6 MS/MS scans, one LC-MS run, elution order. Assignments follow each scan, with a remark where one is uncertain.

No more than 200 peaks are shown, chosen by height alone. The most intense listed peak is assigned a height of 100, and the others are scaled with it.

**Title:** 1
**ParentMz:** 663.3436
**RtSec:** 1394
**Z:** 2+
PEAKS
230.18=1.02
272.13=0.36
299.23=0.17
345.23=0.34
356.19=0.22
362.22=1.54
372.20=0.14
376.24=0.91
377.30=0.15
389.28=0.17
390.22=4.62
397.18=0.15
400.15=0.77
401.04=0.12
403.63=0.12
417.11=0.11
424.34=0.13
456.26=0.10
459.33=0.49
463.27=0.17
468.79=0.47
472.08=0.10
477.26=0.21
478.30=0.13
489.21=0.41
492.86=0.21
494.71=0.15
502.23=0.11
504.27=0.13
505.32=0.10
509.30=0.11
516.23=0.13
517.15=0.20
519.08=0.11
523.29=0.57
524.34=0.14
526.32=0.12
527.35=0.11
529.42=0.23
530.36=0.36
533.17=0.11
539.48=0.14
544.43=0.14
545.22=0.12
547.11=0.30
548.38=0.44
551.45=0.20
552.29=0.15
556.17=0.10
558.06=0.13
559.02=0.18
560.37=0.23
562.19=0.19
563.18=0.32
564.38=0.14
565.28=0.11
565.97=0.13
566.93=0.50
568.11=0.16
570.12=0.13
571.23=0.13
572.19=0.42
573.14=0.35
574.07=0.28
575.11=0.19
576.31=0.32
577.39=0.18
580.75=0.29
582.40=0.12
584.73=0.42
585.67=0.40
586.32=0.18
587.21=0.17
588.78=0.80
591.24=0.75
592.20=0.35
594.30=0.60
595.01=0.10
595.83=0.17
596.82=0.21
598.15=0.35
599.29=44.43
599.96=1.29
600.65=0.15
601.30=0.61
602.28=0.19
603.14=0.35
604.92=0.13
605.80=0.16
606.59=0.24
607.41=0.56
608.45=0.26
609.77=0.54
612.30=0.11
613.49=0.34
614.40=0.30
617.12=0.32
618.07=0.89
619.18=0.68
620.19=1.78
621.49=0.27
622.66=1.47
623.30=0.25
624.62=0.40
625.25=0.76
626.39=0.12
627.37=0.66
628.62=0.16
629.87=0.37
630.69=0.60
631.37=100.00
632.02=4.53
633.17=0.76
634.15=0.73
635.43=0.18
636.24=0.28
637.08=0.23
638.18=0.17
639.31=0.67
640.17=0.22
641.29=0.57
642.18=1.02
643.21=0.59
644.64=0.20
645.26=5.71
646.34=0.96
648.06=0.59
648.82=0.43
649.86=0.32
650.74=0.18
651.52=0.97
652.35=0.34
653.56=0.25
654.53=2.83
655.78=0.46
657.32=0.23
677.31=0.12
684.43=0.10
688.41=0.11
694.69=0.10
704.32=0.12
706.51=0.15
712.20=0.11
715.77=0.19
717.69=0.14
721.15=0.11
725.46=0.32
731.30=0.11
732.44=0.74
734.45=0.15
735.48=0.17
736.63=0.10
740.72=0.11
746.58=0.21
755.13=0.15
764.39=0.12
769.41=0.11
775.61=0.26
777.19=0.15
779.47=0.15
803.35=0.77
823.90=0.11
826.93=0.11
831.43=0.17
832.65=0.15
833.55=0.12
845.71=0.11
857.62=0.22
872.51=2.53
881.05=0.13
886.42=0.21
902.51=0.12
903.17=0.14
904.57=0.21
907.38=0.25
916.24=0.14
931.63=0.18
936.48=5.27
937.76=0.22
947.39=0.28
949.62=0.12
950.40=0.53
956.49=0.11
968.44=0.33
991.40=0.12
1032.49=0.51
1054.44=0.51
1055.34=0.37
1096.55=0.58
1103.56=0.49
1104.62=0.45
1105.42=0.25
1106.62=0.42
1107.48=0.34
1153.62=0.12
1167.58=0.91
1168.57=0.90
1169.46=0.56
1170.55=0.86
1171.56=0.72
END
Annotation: [(936.48, "y(6)"), (390.22, "b(1) +(+229.16)-C(+57.02)"), (654.53, "p-H2O++")]
Top hit: (+229.16)-C(+57.02)PNM(+15.99)AMK(+229.16)
Chance of being right: 35%
Alternative assignments: (+229.16)-C(+57.02)PNMAM(+15.99)K(+229.16) 25%
These differ only in where the modification sits.
Observed mass: 1324.673 Da

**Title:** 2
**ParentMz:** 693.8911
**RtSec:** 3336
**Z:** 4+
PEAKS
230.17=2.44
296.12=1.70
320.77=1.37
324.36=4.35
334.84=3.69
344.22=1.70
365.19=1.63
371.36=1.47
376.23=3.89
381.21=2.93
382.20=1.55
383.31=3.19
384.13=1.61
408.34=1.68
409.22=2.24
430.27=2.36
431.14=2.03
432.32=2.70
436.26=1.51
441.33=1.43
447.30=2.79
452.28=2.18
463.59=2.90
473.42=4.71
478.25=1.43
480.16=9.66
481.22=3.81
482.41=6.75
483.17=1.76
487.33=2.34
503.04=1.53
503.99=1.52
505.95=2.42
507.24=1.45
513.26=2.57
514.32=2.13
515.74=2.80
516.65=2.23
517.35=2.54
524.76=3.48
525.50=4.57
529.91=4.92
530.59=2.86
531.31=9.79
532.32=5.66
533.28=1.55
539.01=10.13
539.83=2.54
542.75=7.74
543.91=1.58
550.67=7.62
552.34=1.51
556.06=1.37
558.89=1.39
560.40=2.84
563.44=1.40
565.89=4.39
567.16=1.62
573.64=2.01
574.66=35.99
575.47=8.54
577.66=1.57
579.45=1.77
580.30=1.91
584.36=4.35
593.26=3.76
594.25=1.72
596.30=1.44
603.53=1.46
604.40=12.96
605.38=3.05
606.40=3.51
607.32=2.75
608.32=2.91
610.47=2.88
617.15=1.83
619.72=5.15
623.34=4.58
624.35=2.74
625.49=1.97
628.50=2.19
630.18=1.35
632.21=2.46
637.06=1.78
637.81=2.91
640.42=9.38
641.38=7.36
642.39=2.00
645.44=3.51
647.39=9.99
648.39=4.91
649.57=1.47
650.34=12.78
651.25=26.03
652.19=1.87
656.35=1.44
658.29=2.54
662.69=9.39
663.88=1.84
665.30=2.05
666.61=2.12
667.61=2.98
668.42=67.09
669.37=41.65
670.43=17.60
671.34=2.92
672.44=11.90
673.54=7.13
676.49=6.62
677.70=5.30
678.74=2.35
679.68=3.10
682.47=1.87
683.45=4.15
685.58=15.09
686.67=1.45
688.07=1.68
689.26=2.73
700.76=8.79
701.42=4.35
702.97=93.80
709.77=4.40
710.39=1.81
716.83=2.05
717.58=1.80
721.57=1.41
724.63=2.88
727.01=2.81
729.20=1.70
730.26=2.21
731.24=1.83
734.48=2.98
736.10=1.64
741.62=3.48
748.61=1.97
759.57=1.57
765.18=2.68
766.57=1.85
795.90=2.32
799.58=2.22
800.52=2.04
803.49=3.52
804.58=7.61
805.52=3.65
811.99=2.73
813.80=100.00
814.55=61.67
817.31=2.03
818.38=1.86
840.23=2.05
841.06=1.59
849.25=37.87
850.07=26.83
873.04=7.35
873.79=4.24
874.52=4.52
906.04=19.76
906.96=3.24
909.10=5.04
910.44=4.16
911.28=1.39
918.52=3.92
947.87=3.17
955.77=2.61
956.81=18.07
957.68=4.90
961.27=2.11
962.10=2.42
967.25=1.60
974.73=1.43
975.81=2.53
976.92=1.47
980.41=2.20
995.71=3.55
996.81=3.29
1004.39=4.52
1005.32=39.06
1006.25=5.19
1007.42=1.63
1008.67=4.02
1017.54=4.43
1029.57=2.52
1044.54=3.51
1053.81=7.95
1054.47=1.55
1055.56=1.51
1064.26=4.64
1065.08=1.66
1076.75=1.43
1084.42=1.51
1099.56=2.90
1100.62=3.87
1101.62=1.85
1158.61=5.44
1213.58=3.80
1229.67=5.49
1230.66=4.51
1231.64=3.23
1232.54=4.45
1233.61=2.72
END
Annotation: [(376.23, "y(1) +K(+229.16)"), (647.39, "y(4) +PSS"), (874.52, "y(7) +GGL"), (1099.56, "y(9) +PQ"), (700.76, "y(12)++ +GSR"), (813.80, "y(14)++ +PE"), (849.25, "y(15)++ +A"), (604.40, "y(16)+++ +I"), (430.27, "b(2) +(+229.16)-SL"), (531.31, "b(3) +T"), (668.42, "b(4) +H"), (539.01, "b(8)++"), (574.66, "b(9)++ +A"), (650.34, "b(4)-H2O"), (640.42, "a(4)"), (648.39, "y(4) M+1")]
Top hit: (+229.16)-SLTHPPTIAPEGSRPQGGLPSSK(+229.16)
Chance of being right: 99%
Alternative assignments: -
PTMs: a TMT 6/10/11-plex tag on the N-terminus and a TMT 6/10/11-plex tag on K23
Molecular formula: C116[13C]8H204N32[15N]2O37
Mass error: +0.6 ppm
Observed mass: 2771.535 Da
Stretches of unproven order: S1-L2, P5-T7, P10-E11, G12-R14, P15-Q16, G17-L19, P20-S22

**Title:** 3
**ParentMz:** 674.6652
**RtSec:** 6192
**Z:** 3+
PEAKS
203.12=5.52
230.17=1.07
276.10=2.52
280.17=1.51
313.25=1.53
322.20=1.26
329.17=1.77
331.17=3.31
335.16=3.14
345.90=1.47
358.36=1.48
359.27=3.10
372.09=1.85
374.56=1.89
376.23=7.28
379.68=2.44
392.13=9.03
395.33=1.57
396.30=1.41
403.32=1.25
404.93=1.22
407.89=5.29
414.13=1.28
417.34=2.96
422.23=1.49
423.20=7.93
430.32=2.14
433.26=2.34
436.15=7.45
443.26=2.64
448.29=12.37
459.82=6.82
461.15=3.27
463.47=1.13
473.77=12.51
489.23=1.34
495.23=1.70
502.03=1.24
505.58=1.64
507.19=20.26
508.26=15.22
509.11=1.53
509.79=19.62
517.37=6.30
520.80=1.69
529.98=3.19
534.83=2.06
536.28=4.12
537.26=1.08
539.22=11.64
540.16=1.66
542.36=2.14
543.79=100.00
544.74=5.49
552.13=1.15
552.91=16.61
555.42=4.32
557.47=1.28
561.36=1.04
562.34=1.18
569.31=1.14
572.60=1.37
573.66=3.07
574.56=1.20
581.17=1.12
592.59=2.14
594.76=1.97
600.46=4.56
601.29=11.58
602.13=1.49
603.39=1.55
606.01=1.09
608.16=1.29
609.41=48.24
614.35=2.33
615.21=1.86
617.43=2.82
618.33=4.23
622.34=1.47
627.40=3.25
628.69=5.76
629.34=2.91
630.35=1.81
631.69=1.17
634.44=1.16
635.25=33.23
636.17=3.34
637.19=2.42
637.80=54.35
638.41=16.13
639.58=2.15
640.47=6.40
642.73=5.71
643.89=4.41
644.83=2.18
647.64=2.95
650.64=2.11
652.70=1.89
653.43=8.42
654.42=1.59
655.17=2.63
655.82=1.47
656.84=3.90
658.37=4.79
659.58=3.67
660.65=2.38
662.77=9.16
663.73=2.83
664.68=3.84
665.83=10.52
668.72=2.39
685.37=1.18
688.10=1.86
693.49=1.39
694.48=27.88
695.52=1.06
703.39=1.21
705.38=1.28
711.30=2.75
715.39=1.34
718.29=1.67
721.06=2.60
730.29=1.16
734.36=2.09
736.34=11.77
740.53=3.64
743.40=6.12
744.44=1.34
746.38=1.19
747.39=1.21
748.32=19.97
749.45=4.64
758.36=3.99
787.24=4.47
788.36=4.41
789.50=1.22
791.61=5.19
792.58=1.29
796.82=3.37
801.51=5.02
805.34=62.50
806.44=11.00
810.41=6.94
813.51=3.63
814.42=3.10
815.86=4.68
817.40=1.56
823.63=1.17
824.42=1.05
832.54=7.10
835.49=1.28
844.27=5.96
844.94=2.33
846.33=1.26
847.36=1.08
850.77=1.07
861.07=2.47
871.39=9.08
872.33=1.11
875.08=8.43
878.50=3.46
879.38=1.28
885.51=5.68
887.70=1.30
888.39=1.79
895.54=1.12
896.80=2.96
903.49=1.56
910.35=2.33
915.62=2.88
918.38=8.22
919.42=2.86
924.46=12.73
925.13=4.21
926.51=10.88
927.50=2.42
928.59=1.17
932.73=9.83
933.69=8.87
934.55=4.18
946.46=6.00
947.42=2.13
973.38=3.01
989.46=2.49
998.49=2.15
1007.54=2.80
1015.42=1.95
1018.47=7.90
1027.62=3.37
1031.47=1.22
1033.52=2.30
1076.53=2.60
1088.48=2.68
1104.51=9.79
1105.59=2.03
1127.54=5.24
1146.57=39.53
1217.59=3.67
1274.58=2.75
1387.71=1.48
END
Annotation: [(335.16, "y(2) +C(+57.02)R"), (392.13, "y(3) +G"), (507.19, "y(4) +D"), (748.32, "y(6) +IQ"), (805.34, "y(7) +G"), (918.38, "y(8) +L"), (989.46, "y(9) +A"), (1076.53, "y(10) +S"), (539.22, "y(10)++"), (359.27, "b(1) +(+229.16)-E"), (736.34, "b(4) +M(+15.99)ET"), (946.46, "b(6) +PL"), (473.77, "b(6)++"), (1033.52, "b(7) +S"), (1104.51, "b(8) +A"), (552.91, "b(8)++"), (1217.59, "b(9) +L"), (609.41, "b(9)++"), (1274.58, "b(10) +G"), (637.80, "b(10)++"), (924.46, "b(15)++"), (543.79, "b(8)-H2O++"), (331.17, "a(1)"), (635.25, "y(5) or b(3)"), (694.48, "y(13)++ or b(11)++"), (806.44, "y(7) M+1"), (919.42, "y(8) M+1"), (947.42, "b(6) M+1"), (1105.59, "b(8) M+1")]
Top hit: (+229.16)-EM(+15.99)ETPLSALGIQDGC(+57.02)R
Chance of being right: 99%
Alternative assignments: -
PTMs: a TMT 6/10/11-plex tag on the N-terminus, oxidation on M2 and carbamidomethylation on C15
Molecular formula: C80[13C]4H141N22[15N]O30S2
Mass error: -1.1 ppm
Observed mass: 2020.974 Da
Stretches of unproven order: M2-T4, P5-L6, I11-Q12

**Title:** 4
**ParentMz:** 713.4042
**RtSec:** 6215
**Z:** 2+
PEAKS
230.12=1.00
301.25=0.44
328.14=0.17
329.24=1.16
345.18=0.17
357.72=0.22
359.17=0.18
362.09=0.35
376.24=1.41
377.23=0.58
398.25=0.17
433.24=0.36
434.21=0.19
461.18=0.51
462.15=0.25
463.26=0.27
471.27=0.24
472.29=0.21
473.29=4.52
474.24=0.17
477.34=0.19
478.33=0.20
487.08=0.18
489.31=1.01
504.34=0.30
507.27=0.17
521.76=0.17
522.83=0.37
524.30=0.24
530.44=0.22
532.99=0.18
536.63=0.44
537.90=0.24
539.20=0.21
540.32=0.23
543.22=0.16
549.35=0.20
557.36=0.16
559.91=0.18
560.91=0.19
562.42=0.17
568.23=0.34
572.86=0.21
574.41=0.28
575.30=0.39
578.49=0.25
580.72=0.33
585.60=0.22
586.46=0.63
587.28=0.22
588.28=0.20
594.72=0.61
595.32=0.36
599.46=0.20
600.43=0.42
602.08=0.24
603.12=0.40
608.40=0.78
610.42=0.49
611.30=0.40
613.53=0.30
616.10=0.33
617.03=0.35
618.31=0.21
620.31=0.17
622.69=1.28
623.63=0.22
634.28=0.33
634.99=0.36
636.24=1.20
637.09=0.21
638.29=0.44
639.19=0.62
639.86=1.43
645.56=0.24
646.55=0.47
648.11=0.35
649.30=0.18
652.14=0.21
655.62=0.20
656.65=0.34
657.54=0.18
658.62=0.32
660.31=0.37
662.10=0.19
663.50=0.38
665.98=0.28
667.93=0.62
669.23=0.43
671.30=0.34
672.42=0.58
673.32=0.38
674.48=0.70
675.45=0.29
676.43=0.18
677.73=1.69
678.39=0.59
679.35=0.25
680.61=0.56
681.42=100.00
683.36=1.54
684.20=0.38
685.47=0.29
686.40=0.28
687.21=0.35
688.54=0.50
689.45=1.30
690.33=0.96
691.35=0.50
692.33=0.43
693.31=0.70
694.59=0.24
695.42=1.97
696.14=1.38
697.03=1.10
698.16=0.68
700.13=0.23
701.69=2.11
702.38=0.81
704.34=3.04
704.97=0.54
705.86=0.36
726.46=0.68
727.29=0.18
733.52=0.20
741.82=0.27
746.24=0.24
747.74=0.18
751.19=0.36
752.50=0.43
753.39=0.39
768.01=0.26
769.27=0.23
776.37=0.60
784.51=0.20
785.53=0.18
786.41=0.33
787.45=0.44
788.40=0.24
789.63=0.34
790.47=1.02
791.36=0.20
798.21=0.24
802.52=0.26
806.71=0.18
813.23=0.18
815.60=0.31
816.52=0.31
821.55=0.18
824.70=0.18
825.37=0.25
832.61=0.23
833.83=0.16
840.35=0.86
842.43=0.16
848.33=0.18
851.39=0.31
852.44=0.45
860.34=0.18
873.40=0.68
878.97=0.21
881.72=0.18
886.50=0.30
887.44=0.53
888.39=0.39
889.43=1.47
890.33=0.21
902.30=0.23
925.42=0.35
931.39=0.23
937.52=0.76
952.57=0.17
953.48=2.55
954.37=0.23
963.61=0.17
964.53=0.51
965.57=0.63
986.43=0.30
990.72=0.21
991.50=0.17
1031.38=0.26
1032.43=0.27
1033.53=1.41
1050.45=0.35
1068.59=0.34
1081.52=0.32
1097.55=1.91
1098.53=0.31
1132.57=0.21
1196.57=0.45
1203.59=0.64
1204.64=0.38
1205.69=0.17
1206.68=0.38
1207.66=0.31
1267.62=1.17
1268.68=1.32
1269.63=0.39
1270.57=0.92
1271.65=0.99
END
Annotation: [(473.29, "y(2) +PK(+229.16)"), (953.48, "b(6)"), (704.34, "p-H2O++"), (474.24, "y(2) M+1"), (954.37, "b(6) M+1")]
Top hit: (+229.16)-VC(+57.02)FGM(+15.99)LPK(+229.16)
Chance of being right: 90%
Alternative assignments: -
PTMs: a TMT 6/10/11-plex tag on the N-terminus, carbamidomethylation on C2, oxidation on M5 and a TMT 6/10/11-plex tag on K8
Molecular formula: C59[13C]8H110N12[15N]2O15S2
Mass error: +0.9 ppm
Observed mass: 1424.794 Da
Stretches of unproven order: V1-L6, P7-K8

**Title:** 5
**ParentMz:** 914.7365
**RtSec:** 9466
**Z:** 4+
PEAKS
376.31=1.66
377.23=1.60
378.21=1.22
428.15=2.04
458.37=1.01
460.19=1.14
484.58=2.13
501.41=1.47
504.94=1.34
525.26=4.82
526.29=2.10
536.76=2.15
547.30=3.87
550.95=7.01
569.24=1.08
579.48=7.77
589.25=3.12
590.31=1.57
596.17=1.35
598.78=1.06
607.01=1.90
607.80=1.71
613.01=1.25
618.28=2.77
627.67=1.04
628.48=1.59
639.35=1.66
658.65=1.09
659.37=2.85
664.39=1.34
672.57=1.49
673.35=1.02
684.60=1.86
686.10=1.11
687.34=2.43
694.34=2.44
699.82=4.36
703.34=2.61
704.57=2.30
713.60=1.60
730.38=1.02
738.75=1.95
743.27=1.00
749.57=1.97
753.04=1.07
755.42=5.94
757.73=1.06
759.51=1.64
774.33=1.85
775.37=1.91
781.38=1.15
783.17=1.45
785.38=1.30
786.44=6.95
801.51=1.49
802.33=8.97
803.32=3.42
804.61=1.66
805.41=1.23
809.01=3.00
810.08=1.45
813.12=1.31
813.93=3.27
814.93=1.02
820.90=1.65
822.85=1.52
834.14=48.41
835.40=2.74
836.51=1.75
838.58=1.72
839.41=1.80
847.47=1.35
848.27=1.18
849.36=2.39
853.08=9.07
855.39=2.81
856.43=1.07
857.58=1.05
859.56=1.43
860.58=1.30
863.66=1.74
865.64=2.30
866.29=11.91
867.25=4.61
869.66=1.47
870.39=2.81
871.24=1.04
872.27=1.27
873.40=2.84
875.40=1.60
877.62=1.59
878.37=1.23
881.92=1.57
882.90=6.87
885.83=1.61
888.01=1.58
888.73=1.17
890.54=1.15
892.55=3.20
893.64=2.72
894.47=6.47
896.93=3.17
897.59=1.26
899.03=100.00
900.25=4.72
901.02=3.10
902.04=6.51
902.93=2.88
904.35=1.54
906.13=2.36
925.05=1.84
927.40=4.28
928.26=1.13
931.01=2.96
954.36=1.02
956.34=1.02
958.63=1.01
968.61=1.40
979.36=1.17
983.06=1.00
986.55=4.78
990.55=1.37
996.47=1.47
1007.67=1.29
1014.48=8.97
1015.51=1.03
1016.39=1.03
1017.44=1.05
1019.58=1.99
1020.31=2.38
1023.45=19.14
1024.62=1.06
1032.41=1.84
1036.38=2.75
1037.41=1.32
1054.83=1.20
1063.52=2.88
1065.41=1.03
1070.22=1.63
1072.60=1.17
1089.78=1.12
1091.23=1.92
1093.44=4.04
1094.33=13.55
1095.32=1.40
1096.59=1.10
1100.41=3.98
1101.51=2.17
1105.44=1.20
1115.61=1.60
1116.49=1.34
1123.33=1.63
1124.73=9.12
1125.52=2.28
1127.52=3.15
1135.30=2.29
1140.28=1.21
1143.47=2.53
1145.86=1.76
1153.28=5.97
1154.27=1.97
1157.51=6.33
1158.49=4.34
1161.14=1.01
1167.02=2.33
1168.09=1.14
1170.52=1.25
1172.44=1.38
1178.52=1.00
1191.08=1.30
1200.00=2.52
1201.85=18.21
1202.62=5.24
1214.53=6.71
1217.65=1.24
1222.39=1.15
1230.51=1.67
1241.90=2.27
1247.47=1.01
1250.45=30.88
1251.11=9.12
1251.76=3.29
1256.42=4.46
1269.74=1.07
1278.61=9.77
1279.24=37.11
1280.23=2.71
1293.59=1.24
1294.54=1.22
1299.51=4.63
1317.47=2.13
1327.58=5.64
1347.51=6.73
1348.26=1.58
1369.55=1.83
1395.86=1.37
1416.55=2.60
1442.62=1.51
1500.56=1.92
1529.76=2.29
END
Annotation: [(835.40, "y(8)"), (1124.73, "y(22)++"), (1153.28, "y(23)++ +G"), (1201.85, "y(24)++ +P"), (1278.61, "y(26)++ +GP"), (853.08, "y(26)+++"), (1023.45, "y(31)+++"), (1094.33, "y(33)+++ +PD"), (589.25, "b(3) +(+229.16)-M(+15.99)PD"), (703.34, "b(5) +GG"), (866.29, "b(6) +Y"), (1100.41, "b(8) +PH"), (834.14, "y(25)+++ or b(23)+++"), (1250.45, "y(25)++ or b(23)++"), (590.31, "b(3) M+1"), (836.51, "y(8) M+1"), (867.25, "b(6) M+1"), (1101.51, "b(8) M+1")]
Top hit: (+229.16)-M(+15.99)PDGGYPHGPPGPLGLLGVRPGMPPQPQGPAPLR
Chance of being right: 98%
Alternative assignments: -
PTMs: a TMT 6/10/11-plex tag on the N-terminus and oxidation on M1
Molecular formula: C162[13C]4H260N45[15N]O43S2
Mass error: +1.4 ppm
Observed mass: 3654.917 Da
Stretches of unproven order: P2-D3, P7-H8, G9-P10, P13-Q26, P27-R34

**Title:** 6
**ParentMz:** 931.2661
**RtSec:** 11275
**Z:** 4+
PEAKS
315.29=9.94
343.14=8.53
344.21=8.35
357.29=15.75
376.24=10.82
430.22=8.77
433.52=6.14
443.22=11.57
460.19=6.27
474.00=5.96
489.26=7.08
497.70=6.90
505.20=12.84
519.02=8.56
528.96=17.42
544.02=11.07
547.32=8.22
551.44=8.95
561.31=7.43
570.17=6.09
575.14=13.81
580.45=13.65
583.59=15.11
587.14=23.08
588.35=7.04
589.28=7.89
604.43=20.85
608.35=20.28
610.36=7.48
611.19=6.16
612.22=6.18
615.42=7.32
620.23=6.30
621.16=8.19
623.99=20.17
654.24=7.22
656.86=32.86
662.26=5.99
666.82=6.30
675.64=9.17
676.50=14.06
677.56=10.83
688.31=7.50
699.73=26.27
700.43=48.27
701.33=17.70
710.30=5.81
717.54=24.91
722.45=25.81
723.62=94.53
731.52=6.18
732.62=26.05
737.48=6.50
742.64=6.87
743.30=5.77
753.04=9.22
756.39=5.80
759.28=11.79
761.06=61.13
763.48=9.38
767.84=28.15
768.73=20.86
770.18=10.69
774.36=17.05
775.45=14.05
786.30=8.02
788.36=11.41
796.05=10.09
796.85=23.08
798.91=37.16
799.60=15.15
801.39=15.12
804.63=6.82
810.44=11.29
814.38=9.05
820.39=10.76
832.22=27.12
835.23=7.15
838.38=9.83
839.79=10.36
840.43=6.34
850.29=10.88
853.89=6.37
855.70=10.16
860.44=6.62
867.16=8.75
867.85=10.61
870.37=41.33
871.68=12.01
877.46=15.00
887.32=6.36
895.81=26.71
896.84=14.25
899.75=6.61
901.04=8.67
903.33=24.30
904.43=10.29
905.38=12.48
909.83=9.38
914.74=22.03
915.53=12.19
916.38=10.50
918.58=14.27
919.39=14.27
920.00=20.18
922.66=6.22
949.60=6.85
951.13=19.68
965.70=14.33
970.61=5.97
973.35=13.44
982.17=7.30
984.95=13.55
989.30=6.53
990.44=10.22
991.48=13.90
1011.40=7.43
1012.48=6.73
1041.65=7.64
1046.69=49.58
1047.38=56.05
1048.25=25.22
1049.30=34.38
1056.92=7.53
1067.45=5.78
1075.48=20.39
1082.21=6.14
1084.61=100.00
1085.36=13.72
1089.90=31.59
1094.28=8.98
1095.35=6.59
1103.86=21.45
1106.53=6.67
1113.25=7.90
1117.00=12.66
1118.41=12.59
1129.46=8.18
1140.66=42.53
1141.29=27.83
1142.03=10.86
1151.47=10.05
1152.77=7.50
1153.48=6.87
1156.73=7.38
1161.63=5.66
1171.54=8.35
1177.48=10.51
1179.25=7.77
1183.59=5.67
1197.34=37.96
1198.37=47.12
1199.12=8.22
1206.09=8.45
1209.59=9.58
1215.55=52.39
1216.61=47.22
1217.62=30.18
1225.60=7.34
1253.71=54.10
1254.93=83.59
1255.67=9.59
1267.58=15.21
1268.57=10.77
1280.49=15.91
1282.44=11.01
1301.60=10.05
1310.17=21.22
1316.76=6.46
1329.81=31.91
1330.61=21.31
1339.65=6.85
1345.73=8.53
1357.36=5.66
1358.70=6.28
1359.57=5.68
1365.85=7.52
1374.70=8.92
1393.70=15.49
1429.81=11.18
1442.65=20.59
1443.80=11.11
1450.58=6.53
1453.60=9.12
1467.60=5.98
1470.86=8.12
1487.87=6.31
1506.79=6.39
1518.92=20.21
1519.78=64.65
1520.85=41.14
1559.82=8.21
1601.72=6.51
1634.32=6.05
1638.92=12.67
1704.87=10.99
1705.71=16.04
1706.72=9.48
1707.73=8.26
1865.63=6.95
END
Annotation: [(376.24, "y(1) +K(+229.16)"), (489.26, "y(2) +L"), (604.43, "y(3) +D"), (717.54, "y(4) +I"), (832.22, "y(5) +D"), (903.33, "y(6) +A"), (1118.41, "y(8) +TN"), (1215.55, "y(9) +P"), (1329.81, "y(10) +N"), (1442.65, "y(11) +I"), (343.14, "b(1) +(+229.16)-L"), (570.17, "b(3) +NL"), (820.39, "b(5) +IH"), (732.62, "b(11)++"), (767.84, "b(12)++ +A"), (870.37, "b(14)++ +GF"), (1140.66, "b(19)++"), (1197.34, "b(20)++ +I"), (1559.82, "b(27)++"), (904.43, "y(6) M+1"), (1216.61, "y(9) M+1"), (1443.80, "y(11) M+1")]
Top hit: (+229.16)-LNLIHSEISNLAGFEVEAIINPTNADIDLK(+229.16)
Chance of being right: 99%
Alternative assignments: -
PTMs: a TMT 6/10/11-plex tag on the N-terminus and a TMT 6/10/11-plex tag on K30
Molecular formula: C161[13C]8H275N39[15N]2O52
Mass error: +0.2 ppm
Observed mass: 3721.035 Da
Stretches of unproven order: N2-L3, I4-H5, S6-L11, G13-F14, E15-I19, T23-N24

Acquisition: Biological source: Homo sapiens. Proteins were proteolysed with trypsin. Acquired on Orbitrap Fusion Lumos with CID. Fragment tolerance: 0.5 m/z.